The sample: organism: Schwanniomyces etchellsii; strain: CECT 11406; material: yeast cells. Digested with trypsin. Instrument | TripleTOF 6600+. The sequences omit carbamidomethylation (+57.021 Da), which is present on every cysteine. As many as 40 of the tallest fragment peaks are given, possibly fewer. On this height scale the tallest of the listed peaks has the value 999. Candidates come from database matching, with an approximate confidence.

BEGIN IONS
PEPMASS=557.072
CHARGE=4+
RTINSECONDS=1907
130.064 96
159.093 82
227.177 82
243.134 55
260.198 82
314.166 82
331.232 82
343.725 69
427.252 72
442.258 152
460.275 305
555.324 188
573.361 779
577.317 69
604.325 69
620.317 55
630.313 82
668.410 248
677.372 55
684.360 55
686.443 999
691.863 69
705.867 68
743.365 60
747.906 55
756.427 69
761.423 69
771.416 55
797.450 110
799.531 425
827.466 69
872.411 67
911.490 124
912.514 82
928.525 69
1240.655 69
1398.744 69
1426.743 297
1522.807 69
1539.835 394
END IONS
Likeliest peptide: IGRDILENKNSWLILEALK - confident
Elemental formula: C101H169N27O29; Calculated monoisotopic mass: 2224.2580 Da; Share of listed intensity explained: 82%
Matched peaks:
159.09 → imm W
227.18 → int(IL)
243.13 → int(LE)
260.20 → y2
331.23 → y3
343.73 → y6^2
427.25 → int(ILEA)
442.26 → y4-H2O
460.28 → y4
555.32 → b5
573.36 → y5
577.32 → b10^2
668.41 → b6
686.44 → y6
761.42 → b13-H2O^2
797.45 → b7
799.53 → y7
827.47 → y14-NH3^2
911.49 → b8
1240.66 → b11
1398.74 → a12
1426.74 → b12
1522.81 → b13-NH3
1539.84 → b13